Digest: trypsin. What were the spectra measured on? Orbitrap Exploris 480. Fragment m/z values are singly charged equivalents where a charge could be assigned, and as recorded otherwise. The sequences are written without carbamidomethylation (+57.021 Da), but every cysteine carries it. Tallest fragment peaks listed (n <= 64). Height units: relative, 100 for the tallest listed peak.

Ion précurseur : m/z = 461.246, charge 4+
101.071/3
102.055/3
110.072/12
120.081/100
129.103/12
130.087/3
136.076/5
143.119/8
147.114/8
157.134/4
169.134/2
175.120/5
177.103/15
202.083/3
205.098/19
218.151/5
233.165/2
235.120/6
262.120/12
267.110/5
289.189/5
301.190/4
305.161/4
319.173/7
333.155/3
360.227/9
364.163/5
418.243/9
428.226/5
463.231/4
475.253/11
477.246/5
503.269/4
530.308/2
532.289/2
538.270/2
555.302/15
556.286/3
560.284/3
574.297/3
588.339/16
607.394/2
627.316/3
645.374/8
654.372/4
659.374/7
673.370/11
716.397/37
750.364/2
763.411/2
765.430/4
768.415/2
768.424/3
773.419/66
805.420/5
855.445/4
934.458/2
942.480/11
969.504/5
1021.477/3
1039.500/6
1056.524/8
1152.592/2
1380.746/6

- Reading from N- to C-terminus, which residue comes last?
  Arginine, R.

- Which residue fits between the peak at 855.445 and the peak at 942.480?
  Subtraction gives 87.035, which matches the residue mass of serine (S) (87.032).

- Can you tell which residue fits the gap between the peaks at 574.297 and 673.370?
  The difference is 99.073, which corresponds to valine (V), residue mass 99.068.

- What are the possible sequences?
  IPHEPVINSSNVHVGSR
Certainty: 0.99

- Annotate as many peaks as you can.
  102.055: E immonium; 110.072: H immonium; 175.120: y1+; 319.173: y3+; 364.163: internal-PHE; 418.243: y4+; 428.226: y8++; 463.231: y9-NH3++; 477.246: b4+; 538.270: y5-NH3+; 555.302: y5+; 556.286: b5-H2O+; 560.284: internal-PHEPV; 574.297: b5+; 645.374: a6+; 654.372: y6+; 673.370: b6+; 768.415: y7+; 855.445: y8+; 942.480: y9+; 1039.500: y10-NH3+; 1056.524: y10+

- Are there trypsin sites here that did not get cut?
  No, none.

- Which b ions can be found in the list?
  b4, b5 and b6.

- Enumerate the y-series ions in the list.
  y1, y3, y4, y5, y6, y7, y8, y9 and y10.

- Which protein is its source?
  Zinc finger protein 638 (ZNF638, Q14966), residues 351 to 367.